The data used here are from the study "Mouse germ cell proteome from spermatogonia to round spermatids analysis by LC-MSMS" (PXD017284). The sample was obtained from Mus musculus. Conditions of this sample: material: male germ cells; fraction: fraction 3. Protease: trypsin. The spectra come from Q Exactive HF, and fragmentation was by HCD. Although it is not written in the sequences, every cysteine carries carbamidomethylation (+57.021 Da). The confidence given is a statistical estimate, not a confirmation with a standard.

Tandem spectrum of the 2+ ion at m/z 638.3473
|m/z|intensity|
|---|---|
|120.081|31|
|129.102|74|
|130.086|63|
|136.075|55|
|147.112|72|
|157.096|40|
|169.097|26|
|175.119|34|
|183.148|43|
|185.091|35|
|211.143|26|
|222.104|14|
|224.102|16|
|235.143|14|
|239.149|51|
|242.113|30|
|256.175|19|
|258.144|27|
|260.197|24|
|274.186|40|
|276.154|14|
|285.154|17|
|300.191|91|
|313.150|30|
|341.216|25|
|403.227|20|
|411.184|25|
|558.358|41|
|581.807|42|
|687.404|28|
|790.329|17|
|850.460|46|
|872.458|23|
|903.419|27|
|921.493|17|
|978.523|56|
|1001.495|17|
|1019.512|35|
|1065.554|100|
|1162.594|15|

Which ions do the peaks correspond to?
y11 1065.554 | y1-H2O 129.102 | y1 147.112 | y1-NH3 130.086 | y10 978.523 | imm(Y) 136.075 | y8 850.460 | a2 183.148 | y12++ 581.807 | y6 558.358 | internal PS-CO 157.096 | internal PS 185.091 | internal PSGA 313.150 | internal PSG 242.113 | y7 687.404 | b10 903.419 | b2 211.143 | y2 260.197 | y9 921.493 | internal PSG-H2O 224.102 | y12 1162.594

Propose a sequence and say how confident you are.
LPSGAYEGGALIK (firm)